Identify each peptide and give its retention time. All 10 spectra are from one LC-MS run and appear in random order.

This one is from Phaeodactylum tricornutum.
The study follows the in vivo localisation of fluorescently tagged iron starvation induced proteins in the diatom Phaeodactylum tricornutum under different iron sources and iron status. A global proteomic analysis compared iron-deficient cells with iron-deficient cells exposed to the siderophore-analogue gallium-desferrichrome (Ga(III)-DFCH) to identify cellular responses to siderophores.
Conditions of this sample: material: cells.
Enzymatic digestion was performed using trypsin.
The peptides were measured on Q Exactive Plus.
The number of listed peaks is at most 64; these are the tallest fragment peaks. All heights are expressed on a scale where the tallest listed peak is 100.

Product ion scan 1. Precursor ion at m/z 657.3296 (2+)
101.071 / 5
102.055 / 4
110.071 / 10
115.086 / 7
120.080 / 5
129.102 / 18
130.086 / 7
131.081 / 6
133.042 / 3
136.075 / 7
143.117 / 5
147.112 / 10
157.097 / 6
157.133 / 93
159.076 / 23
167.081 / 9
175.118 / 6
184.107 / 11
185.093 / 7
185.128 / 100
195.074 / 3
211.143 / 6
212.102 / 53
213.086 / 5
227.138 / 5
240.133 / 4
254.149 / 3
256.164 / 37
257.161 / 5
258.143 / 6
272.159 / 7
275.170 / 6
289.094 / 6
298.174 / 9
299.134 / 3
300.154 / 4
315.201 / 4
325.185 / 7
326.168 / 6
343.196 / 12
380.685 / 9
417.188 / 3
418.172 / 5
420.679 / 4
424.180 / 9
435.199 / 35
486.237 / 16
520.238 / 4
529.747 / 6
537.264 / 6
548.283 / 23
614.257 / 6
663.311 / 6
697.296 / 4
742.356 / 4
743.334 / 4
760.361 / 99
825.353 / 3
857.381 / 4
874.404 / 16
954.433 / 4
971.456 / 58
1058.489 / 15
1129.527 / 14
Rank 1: ALASPNPDIC[Carbamidomethyl]QK
ID confidence: 0.99
Assignments: y(1) = 147.112, y(2) = 275.170, y(3) = 435.199, y(4) = 548.283, y(5) = 663.311, y(6) = 760.361, y(6)^2+ = 380.685, y(7) = 874.404, y(8) = 971.456, y(8)^2+ = 486.237, y(9) = 1058.489, y(9)^2+ = 529.747, y(10) = 1129.527, b(2) = 185.128, b(3) = 256.164, b(4) = 343.196, y(1)-18 = 129.102, y(1)-17 = 130.086, y(2)-18 = 257.161, y(2)-17 = 258.143, y(3)-18 = 417.188, y(3)-17 = 418.172, y(6)-18 = 742.356, y(6)-17 = 743.334, y(7)-17 = 857.381, y(8)-17 = 954.433, b(4)-18 = 325.185, b(6)-17 = 537.264, a(2) = 157.133, a(4) = 315.201, internal AS-28 = 131.081, internal SP-28 = 157.097, internal AS = 159.076, internal SP-18 = 167.081, internal PN-28 = 184.107, internal SP = 185.093, internal PN = 212.102, internal PD = 213.086, internal LAS-18 = 254.149, internal LAS = 272.159, internal C[Carbamidomethyl]Q = 289.094, internal SPN = 299.134, internal PDI = 326.168, internal PNPD = 424.180, internal PDIC[Carbamidomethyl]Q = 614.257, internal PNPDIC[Carbamidomethyl] = 697.296, imm Q = 101.071, imm C(cam) = 133.042
Recorded at 26.9 min

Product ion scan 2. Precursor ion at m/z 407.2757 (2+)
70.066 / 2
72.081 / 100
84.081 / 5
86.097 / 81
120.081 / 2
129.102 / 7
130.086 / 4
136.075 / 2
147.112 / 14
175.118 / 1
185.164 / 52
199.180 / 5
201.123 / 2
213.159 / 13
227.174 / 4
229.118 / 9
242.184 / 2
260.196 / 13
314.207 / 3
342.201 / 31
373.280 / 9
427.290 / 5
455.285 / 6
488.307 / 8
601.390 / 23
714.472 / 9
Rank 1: VLLDLLK
ID confidence: 0.99
Assignments: y(1) = 147.112, y(2) = 260.196, y(3) = 373.280, y(4) = 488.307, y(5) = 601.390, y(6) = 714.472, b(2) = 213.159, y(1)-18 = 129.102, y(1)-17 = 130.086, y(2)-18 = 242.184, a(2) = 185.164, internal LL-28 = 199.180, internal LD-28 = 201.123, internal LL = 227.174, internal LD = 229.118, internal LLD = 342.201, internal LLDL = 455.285, imm V = 72.081, imm K-17 = 84.081, imm L/I = 86.097
Recorded at 58.5 min

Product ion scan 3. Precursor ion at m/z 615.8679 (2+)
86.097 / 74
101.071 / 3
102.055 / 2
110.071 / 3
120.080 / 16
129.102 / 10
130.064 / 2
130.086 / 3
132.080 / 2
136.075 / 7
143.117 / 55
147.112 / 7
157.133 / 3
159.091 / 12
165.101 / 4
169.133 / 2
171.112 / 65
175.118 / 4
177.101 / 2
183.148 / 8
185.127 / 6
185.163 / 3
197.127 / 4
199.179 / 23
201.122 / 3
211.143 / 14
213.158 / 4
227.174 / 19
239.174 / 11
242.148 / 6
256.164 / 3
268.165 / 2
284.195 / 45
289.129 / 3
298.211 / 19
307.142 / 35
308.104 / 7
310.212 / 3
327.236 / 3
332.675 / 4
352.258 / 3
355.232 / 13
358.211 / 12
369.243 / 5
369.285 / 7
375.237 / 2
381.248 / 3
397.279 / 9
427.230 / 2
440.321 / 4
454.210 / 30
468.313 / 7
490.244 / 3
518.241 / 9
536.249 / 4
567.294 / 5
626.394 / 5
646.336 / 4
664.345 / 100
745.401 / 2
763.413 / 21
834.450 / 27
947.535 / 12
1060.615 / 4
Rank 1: AVLLAVPLFC[Carbamidomethyl]K
ID confidence: 0.99
Assignments: y(1) = 147.112, y(2) = 307.142, y(3) = 454.210, y(4) = 567.294, y(5) = 664.345, y(5)^2+ = 332.675, y(6) = 763.413, y(7) = 834.450, y(8) = 947.535, y(9) = 1060.615, b(2) = 171.112, b(3) = 284.195, b(4) = 397.279, b(5) = 468.313, y(1)-18 = 129.102, y(1)-17 = 130.086, y(2)-18 = 289.129, a(2) = 143.117, a(4) = 369.285, a(5) = 440.321, internal LA-28 = 157.133, internal VP-28 = 169.133, internal PL-28 = 183.148, internal LA = 185.127, internal VL-28 = 185.163, internal VP = 197.127, internal LL-28 = 199.179, internal PL = 211.143, internal VL = 213.158, internal LL = 227.174, internal AVP = 268.165, internal LLA = 298.211, internal FC[Carbamidomethyl] = 308.104, internal VPL = 310.212, internal PLF = 358.211, internal LAVP = 381.248, internal PLFC[Carbamidomethyl] = 518.241, imm L/I = 86.097, imm F = 120.080
Recorded at 68.5 min

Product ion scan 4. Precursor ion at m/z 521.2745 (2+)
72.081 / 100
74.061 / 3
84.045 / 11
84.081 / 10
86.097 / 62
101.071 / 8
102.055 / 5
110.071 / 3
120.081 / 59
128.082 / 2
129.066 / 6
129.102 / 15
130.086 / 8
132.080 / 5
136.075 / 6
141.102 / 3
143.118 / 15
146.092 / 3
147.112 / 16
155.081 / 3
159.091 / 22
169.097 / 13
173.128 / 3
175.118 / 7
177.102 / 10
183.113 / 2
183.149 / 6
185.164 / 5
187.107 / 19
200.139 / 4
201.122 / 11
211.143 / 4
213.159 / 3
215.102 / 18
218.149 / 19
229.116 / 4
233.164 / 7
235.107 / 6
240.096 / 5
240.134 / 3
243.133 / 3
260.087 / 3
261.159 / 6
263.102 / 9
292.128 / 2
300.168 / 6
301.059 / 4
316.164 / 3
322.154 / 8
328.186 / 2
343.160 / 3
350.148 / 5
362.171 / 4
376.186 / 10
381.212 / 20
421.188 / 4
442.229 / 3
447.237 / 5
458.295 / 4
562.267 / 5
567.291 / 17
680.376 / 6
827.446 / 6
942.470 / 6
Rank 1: VDFLWYAK
ID confidence: 0.99
Assignments: y(1) = 147.112, y(2) = 218.149, y(3) = 381.212, y(4) = 567.291, y(5) = 680.376, y(6) = 827.446, y(7) = 942.470, b(2) = 215.102, b(3) = 362.171, y(1)-18 = 129.102, y(1)-17 = 130.086, y(2)-18 = 200.139, y(2)-17 = 201.122, a(2) = 187.107, internal FL-28 = 233.164, internal YA = 235.107, internal FL = 261.159, internal DF = 263.102, internal LW = 300.168, internal WY-28 = 322.154, internal WY = 350.148, internal DFL = 376.186, internal WYA = 421.188, internal FLW = 447.237, internal DFLW = 562.267, imm V = 72.081, imm K-17 = 84.081, imm L/I = 86.097, imm F = 120.081, imm Y = 136.075, imm W = 159.091
Recorded at 61.0 min

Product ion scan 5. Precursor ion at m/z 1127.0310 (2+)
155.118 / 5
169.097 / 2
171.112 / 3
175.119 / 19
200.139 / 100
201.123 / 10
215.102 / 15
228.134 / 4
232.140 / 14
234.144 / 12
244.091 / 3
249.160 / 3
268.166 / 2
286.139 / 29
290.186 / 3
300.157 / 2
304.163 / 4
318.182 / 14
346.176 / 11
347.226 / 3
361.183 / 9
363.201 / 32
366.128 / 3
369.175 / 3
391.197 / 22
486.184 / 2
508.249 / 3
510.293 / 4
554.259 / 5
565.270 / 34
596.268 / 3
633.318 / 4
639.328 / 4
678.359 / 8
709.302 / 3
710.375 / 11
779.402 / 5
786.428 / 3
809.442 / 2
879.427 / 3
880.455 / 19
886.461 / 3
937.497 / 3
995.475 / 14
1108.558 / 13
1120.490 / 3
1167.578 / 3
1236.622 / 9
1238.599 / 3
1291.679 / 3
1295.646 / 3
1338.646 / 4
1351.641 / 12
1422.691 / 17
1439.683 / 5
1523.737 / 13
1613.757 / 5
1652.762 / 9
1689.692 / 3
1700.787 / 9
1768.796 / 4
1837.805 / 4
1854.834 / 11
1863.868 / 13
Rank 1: VDALSDETADQLDTTIGFEGR
ID confidence: 0.99
Assignments: y(1) = 175.119, y(2) = 232.140, y(3) = 361.183, y(4) = 508.249, y(5) = 565.270, y(6) = 678.359, y(7) = 779.402, y(8) = 880.455, y(9) = 995.475, y(10) = 1108.558, y(11) = 1236.622, y(12) = 1351.641, y(13) = 1422.691, y(14) = 1523.737, y(15) = 1652.762, y(17) = 1854.834, b(2) = 215.102, b(3) = 286.139, y(17)-17 = 1837.805, internal IG = 171.112, internal LS = 201.123, internal DQ = 244.091, internal DAL = 300.157, internal IGF = 318.182
Recorded at 62.7 min

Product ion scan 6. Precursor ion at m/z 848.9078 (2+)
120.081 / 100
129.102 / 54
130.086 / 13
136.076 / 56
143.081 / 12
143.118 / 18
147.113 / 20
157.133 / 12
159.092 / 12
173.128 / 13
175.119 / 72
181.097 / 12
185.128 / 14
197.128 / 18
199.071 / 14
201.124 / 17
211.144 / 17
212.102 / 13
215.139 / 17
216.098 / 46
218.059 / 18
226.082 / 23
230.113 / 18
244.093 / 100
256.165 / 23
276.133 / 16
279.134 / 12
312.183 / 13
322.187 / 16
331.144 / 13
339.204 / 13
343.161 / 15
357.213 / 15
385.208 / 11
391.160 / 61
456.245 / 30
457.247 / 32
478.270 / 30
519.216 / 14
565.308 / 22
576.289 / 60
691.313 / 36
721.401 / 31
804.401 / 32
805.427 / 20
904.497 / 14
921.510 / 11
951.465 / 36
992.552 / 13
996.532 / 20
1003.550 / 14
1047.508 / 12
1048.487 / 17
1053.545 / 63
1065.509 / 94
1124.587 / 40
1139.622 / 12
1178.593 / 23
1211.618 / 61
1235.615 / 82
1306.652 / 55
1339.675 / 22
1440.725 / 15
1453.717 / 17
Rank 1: NEFAGINFIDTYHR
ID confidence: 0.99
Assignments: y(1) = 175.119, y(4) = 576.289, y(5) = 691.313, y(6) = 804.401, y(7) = 951.465, y(8) = 1065.509, y(9) = 1178.593, y(10) = 1235.615, y(11) = 1306.652, y(12) = 1453.717, b(2) = 244.093, b(3) = 391.160, b(5) = 519.216, y(8)-18 = 1047.508, y(8)-17 = 1048.487, b(2)-18 = 226.082, a(2) = 216.098, internal FAG = 276.133, imm F = 120.081, imm Y = 136.076
Recorded at 54.6 min

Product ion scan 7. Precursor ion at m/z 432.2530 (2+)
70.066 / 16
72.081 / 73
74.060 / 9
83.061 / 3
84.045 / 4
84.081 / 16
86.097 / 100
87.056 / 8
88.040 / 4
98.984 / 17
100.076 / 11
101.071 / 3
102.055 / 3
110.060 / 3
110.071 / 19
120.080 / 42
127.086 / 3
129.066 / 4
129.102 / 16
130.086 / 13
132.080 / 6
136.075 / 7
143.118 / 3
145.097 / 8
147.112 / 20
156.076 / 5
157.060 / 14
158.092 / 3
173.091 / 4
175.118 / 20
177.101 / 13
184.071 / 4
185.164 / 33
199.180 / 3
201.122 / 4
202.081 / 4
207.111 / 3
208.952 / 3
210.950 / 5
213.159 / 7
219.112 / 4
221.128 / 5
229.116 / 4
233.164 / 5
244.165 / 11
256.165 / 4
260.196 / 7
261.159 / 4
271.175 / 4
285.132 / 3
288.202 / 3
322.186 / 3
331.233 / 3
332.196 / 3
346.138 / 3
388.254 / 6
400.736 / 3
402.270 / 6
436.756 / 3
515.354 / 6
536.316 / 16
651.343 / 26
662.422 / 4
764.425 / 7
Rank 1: VLDTFLR
ID confidence: 0.99
Assignments: y(1) = 175.118, y(2) = 288.202, y(4) = 536.316, y(5) = 651.343, y(6) = 764.425, b(2) = 213.159, y(1)-17 = 158.092, y(2)-17 = 271.175, a(2) = 185.164, internal LD-28 = 201.122, internal LD = 229.116, internal FL-28 = 233.164, internal FL = 261.159, imm V = 72.081, imm T = 74.060, imm L/I = 86.097, imm D = 88.040, imm F = 120.080
Recorded at 44.8 min

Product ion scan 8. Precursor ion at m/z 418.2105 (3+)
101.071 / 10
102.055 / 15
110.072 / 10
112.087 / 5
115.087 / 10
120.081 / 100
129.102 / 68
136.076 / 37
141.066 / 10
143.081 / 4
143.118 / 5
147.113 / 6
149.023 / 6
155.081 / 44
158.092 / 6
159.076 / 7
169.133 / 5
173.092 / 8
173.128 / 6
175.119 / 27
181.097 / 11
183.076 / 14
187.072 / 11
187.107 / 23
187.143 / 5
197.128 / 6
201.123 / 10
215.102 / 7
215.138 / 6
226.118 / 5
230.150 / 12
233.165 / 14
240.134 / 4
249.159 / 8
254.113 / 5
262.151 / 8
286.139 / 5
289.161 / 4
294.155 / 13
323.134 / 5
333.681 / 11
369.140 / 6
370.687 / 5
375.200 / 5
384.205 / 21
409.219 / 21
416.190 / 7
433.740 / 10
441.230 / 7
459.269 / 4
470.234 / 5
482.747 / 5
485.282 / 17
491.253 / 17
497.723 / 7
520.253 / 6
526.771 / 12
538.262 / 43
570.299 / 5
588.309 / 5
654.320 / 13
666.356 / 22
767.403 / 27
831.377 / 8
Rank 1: EAADVTKEFSR
ID confidence: 0.99
Assignments: y(1) = 175.119, y(2) = 262.151, y(3) = 409.219, y(4) = 538.262, y(5) = 666.356, y(5)^2+ = 333.681, y(6) = 767.403, y(6)^2+ = 384.205, y(7)^2+ = 433.740, y(8)^2+ = 491.253, y(9)^2+ = 526.771, y(1)-17 = 158.092, y(4)-18 = 520.253, y(6)-18^2+ = 375.200, b(2)-18 = 183.076, b(3)-18 = 254.113, b(4)-18 = 369.140, a(1) = 102.055, a(2) = 173.092, internal AA-28 = 115.087, internal AA = 143.081, internal AD-28 = 159.076, internal VT-28 = 173.128, internal AD = 187.072, internal DV-28 = 187.107, internal VT = 201.123, internal DV = 215.102, internal TK = 230.150, internal ADV = 286.139, imm R-17 = 112.087, imm F = 120.081
Recorded at 24.9 min

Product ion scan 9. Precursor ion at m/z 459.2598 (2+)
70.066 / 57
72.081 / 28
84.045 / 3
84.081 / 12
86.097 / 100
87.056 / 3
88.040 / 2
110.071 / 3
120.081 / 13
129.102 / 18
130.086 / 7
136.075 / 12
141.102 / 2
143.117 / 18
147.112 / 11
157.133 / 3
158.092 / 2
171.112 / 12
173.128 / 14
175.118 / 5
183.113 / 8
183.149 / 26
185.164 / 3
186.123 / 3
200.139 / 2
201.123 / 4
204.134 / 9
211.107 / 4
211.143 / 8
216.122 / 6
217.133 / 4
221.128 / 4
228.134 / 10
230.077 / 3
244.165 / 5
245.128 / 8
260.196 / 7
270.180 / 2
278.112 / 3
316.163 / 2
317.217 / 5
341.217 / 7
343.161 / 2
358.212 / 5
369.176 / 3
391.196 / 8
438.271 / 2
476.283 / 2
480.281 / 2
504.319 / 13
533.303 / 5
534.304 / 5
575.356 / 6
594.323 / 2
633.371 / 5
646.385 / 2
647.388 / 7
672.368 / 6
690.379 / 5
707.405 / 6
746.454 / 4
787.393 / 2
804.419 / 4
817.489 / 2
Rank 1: LNDAPFLK
ID confidence: 0.99
Assignments: y(1) = 147.112, y(2) = 260.196, y(4) = 504.319, y(5) = 575.356, y(6) = 690.379, y(7) = 804.419, b(2) = 228.134, b(3) = 343.161, y(1)-18 = 129.102, y(1)-17 = 130.086, y(6)-18 = 672.368, y(7)-17 = 787.393, b(2)-17 = 211.107, a(2) = 200.139, internal PF-28 = 217.133, internal ND = 230.077, internal PF = 245.128, internal APF = 316.163, internal PFL = 358.212, imm P = 70.066, imm K-17 = 84.081, imm L/I = 86.097, imm N = 87.056, imm D = 88.040, imm F = 120.081
Recorded at 38.5 min

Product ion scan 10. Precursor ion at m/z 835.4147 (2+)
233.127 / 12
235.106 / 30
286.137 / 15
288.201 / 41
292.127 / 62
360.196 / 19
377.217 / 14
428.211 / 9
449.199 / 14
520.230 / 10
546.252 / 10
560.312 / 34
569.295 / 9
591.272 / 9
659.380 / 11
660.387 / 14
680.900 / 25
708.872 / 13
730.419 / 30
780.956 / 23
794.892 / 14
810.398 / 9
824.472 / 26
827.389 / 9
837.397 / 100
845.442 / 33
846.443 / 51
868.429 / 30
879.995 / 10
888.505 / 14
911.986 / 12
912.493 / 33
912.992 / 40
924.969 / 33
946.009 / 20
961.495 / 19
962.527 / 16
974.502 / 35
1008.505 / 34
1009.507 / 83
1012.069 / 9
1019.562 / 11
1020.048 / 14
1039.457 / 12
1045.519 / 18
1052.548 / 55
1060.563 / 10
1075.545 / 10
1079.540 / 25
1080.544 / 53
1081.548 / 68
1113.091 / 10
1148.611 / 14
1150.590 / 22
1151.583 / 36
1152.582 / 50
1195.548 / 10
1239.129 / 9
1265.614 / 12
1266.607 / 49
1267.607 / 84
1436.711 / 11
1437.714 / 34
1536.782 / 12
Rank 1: AYGLDAAYDAVSLGQR
ID confidence: 0.99
Assignments: y(3) = 360.196, y(5) = 560.312, y(6) = 659.380, y(7) = 730.419, y(8) = 845.442, y(9) = 1008.505, y(10) = 1079.540, y(11) = 1150.590, y(12) = 1265.614, b(2) = 235.106, b(3) = 292.127, b(5) = 520.230, b(6) = 591.272
Recorded at 58.9 min